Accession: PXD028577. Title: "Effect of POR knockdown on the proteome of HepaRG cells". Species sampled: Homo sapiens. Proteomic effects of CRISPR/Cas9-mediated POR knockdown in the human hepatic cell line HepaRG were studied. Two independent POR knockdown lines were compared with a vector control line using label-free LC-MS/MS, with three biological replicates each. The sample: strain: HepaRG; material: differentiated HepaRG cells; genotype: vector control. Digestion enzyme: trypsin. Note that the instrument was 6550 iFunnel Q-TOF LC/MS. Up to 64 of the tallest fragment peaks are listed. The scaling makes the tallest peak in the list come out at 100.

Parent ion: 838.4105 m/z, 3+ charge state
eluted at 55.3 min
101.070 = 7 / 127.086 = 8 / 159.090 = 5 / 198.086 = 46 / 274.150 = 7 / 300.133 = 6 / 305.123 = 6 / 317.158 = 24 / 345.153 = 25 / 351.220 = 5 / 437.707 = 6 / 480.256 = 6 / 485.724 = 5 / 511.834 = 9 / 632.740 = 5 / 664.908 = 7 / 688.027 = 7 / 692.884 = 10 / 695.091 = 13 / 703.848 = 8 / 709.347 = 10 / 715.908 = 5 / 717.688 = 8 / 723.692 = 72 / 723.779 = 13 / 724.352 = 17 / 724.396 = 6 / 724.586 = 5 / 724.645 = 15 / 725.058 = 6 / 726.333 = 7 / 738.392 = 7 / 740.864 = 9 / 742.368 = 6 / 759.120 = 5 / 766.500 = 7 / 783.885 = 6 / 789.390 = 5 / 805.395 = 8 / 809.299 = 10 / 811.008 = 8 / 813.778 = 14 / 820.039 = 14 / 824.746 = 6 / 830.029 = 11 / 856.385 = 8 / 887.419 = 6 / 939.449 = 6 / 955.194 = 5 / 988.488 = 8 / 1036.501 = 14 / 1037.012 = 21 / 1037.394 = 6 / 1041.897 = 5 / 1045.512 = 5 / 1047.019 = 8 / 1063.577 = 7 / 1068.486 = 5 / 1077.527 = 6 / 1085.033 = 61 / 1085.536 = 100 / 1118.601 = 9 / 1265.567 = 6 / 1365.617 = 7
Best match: (carb)-GPFPPVWNPITYLDHNNFWR
Posterior probability: 35%
Other contenders: none in contention
Fragment matches: [(1085.536, "y17^2 M+1"), (723.692, "y17^3"), (1085.033, "y17^2"), (198.086, "b2"), (345.153, "b3"), (317.158, "a3"), (1036.501, "y16^2"), (856.385, "y6-17"), (1365.617, "y10"), (480.256, "int PPVW"), (1068.486, "b18-17^2"), (159.090, "immonium W")]